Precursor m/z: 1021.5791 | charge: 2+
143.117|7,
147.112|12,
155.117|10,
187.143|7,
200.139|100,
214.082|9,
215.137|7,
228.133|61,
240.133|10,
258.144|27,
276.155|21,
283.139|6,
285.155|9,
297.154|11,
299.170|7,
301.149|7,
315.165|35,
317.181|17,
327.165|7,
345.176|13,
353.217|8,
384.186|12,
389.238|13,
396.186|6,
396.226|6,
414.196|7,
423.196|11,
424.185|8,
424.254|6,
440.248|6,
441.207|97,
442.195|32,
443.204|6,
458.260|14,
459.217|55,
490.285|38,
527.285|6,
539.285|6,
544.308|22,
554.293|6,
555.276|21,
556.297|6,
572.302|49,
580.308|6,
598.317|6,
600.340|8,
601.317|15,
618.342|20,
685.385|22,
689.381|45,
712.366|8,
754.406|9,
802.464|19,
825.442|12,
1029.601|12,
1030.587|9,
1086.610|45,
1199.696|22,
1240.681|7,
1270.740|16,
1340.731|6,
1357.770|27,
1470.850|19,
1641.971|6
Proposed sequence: (+57.02)-AVSSGILSALGNLLAQTIEK
ID confidence: 0.70
Measured neutral mass: 2041.144 Da
Peaks accounted for: 147.112 (y(1)), 187.143 (TI-28 internal), 200.139 (a(2)), 215.137 (TI internal), 228.133 (b(2)), 258.144 (y(2)-18), 276.155 (y(2)), 283.139 (AQT-18 internal), 285.155 (LGN internal), 297.154 (b(3)-18), 301.149 (AQT internal), 315.165 (b(3)), 345.176 (SSGI internal), 384.186 (b(4)-18), 389.238 (y(3)), 441.207 (b(5)-18), 459.217 (b(5)), 490.285 (y(4)), 544.308 (a(6)), 554.293 (b(6)-18), 572.302 (b(6)), 601.317 (y(5)-17), 618.342 (y(5)), 685.385 (b(7)), 689.381 (y(6)), 754.406 (b(8)-18), 802.464 (y(7)), 825.442 (b(9)-18), 1086.610 (y(10)), 1199.696 (y(11)), 1240.681 (b(13)), 1270.740 (y(12)), 1340.731 (y(13)-17), 1357.770 (y(13)), 1470.850 (y(14))

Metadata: Digestion of the proteins employed trypsin. MS/MS fragmentation: HCD.